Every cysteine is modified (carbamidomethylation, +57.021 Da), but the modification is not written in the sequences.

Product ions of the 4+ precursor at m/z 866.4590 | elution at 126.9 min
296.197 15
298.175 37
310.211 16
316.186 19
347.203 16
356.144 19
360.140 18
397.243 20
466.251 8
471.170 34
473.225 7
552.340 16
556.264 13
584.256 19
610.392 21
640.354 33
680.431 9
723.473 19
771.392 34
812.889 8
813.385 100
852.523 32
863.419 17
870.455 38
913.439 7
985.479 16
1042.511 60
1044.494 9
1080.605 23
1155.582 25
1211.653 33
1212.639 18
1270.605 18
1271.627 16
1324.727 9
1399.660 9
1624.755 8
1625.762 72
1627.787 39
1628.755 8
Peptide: TAKPVILEPMMLVTITVPEEN(+0.98)LGDVMGHVTAR (confident, 98%)
Mods: deamidation on N21
Calculated mass: 3461.7972 Da
Precursor error: +2.8 ppm
Explained intensity: 80%
Protein: Elongation factor G (fusA, Q8DVV4)
Taxon: Streptococcus mutans
Neutral mass: 3461.807 Da
Peaks accounted for:
* 298.175 = int. TVP
* 310.211 = int. PVI
* 316.186 = int. TIT
* 347.203 = y3
* 356.144 = int. PEE
* 360.140 = int. PMM
* 471.170 = int. PEEN(+0.98)
* 473.225 = int. PMML
* 552.340 = int. PVILE
* 584.256 = int. PEEN(+0.98)L
* 610.392 = b6
* 640.354 = y6
* 723.473 = b7
* 771.392 = y7
* 813.385 = y15^2+
* 852.523 = b8
* 870.455 = y8
* 913.439 = y17^2+
* 985.479 = y9
* 1042.511 = y10
* 1080.605 = b10
* 1155.582 = y11
* 1211.653 = b11
* 1270.605 = y12
* 1324.727 = b12
* 1399.660 = y13
* 1625.762 = y15

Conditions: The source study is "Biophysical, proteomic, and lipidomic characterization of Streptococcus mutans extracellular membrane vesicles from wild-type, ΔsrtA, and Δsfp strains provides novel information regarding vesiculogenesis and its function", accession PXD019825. Source organism: Streptococcus mutans serotype C. Sample conditions: material: cytoplasmic membrane; medium: Terleckyj defined medium; genotype: srtA deletion. Proteins were subjected to digestion with trypsin. Mass spectrometer: Q Exactive HF.